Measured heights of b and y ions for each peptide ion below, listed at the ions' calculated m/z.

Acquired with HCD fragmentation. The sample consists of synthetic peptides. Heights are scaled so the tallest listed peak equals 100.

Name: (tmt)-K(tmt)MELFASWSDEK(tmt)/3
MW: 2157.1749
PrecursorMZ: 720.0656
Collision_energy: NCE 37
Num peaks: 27
294.218 10 b1²⁺
359.738 9 b2²⁺
376.276 70 y1
424.259 100 b3²⁺
480.801 82 b4²⁺
505.318 63 y2
554.335 99 b5²⁺
587.428 9 b1
589.854 82 b6²⁺
620.345 40 y3
633.370 68 b7²⁺
707.377 90 y4
718.469 4 b2
726.410 4 b8²⁺
769.926 8 b9²⁺
827.439 38 b10²⁺
847.511 20 b3
891.960 4 b11²⁺
893.457 39 y5
960.595 17 b4
980.489 43 y6
1051.526 25 y7
1107.664 19 b5
1178.701 11 b6
1198.594 12 y8
1265.733 18 b7
1311.678 5 y9

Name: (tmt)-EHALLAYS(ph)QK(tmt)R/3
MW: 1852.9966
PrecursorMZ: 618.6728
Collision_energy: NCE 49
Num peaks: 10
175.119 100 y1
248.639 57 b2²⁺
284.158 27 b3²⁺
330.721 4 y3²⁺
340.700 8 b4²⁺
359.213 78 b1
496.272 83 b2
567.309 69 b3
680.393 23 b4
793.477 9 b5

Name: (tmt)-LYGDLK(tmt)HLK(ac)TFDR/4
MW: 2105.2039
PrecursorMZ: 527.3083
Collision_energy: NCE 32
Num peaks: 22
175.119 37 y1
343.254 9 b1
354.687 6 y5²⁺
411.229 24 y6²⁺
429.260 45 b7³⁺
437.214 7 y3
466.955 17 b8³⁺
476.956 73 y9³⁺
479.759 23 y7²⁺
523.657 36 b9³⁺
538.262 41 y4
557.340 6 b10³⁺
574.858 100 b6²⁺
643.387 54 b7²⁺
644.705 59 b12³⁺
678.366 51 b4
699.929 11 b8²⁺
708.367 45 y5
791.450 4 b5
821.452 32 y6
882.486 6 y12²⁺
958.510 5 y7

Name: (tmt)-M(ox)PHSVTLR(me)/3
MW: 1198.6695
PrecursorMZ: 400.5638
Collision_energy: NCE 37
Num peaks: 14
189.135 56 y1
302.219 11 y2
306.162 10 b3²⁺
349.678 7 b4²⁺
363.716 6 y6²⁺
377.206 30 b1
403.266 53 y3
412.243 4 y7²⁺
474.258 3 b2
502.335 38 y4
589.367 100 y5
611.317 1 b3
726.426 6 y6
823.478 3 y7

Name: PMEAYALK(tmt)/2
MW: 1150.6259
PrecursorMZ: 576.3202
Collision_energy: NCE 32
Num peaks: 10
229.101 50 b2
358.143 59 b3
376.276 92 y1
429.180 40 b4
489.360 87 y2
560.397 100 y3
723.460 65 y4
794.497 43 y5
923.540 47 y6
1054.580 16 y7

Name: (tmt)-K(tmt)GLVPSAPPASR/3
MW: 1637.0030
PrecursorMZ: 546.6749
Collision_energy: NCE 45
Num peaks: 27
175.119 49 y1
215.624 4 y4²⁺
262.151 8 y2
264.150 8 y5²⁺
294.218 14 b1²⁺
322.728 77 b2²⁺
333.188 4 y3
379.270 100 b3²⁺
428.805 58 b4²⁺
430.241 33 y4
477.331 4 b5²⁺
520.847 38 b6²⁺
527.294 61 y5
556.366 19 b7²⁺
587.428 16 b1
598.331 18 y6
644.450 28 b2
685.363 34 y7
732.453 1 b11²⁺
757.534 26 b3
782.416 83 y8
856.602 15 b4
881.484 10 y9
994.568 2 y10
1040.687 3 b6
1051.589 10 y11
1111.724 2 b7

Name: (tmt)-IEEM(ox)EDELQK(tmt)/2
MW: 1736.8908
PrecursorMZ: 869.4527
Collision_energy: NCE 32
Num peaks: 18
343.254 82 b1
376.276 100 y1
472.297 76 b2
504.334 49 y2
601.339 58 b3
617.418 43 y3
746.461 91 y4
748.375 9 b4
861.488 36 y5
877.417 8 b5
990.531 32 y6
992.444 24 b6
1121.487 20 b7
1137.566 10 y7
1234.571 13 b8
1266.609 9 y8
1362.630 15 b9
1395.651 19 y9

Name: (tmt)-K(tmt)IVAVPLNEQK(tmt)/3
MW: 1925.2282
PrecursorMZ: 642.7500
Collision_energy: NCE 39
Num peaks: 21
294.218 10 b1²⁺
350.760 20 b2²⁺
376.276 17 y1
400.294 62 b3²⁺
435.812 100 b4²⁺
479.282 5 y6²⁺
485.347 45 b5²⁺
504.334 15 y2
533.873 2 b6²⁺
587.428 9 b1
590.415 2 b7²⁺
633.377 9 y3
647.437 1 b8²⁺
700.512 6 b2
747.420 16 y4
799.581 8 b3
860.504 5 y5
870.618 15 b4
957.557 17 y6
969.686 7 b5
1056.625 1 y7